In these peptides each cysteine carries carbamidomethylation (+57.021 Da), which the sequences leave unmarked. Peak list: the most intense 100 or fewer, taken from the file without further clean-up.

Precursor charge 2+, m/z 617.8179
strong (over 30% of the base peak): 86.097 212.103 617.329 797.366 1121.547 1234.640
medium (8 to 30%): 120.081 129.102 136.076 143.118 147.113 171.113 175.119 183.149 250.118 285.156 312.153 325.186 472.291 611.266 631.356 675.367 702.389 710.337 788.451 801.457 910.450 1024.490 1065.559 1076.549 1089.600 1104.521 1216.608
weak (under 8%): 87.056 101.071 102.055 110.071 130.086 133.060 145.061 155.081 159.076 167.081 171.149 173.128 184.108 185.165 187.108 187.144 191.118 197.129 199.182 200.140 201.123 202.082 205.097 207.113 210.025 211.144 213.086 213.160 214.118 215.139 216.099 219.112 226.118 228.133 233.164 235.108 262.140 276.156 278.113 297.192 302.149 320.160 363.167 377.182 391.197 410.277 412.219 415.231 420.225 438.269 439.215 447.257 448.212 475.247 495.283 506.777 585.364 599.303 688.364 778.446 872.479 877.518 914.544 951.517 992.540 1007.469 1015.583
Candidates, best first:
  IPNISVGDYEK - 0.50
  IPNLSVGDYEK - 0.50
Leucine and isoleucine cannot be told apart here.
Marked peaks (first sequence): y10 at 1121.55, y7 at 797.37, imm L/I at 86.10, y9 at 1024.49, y8 at 910.45, b3 at 325.19, imm Y at 136.08, y1 at 147.11, y5 at 611.27, y1-H2O at 129.10, y10-NH3 at 1104.52, a2 at 183.15, y6 at 710.34, y3 at 439.22, y1-NH3 at 130.09, b2 at 211.14, imm N at 87.06, imm E at 102.06, a4 at 410.28, y2 at 276.16, y9-NH3 at 1007.47, a3 at 297.19, b4 at 438.27, int. PNIS at 412.22

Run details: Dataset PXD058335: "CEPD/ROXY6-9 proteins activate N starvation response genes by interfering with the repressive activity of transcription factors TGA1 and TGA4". The sample comes from Arabidopsis thaliana. Sample details: strain: Col-0; material: root; treatment: biotin 150 µM, 1 h; extract: streptavidin pull-down of biotinylated proteins. The proteins had been digested by trypsin. These spectra were measured on Q Exactive HF. These are deconvoluted peaks, so an ion of higher charge, the precursor included, can appear at its 1+ m/z.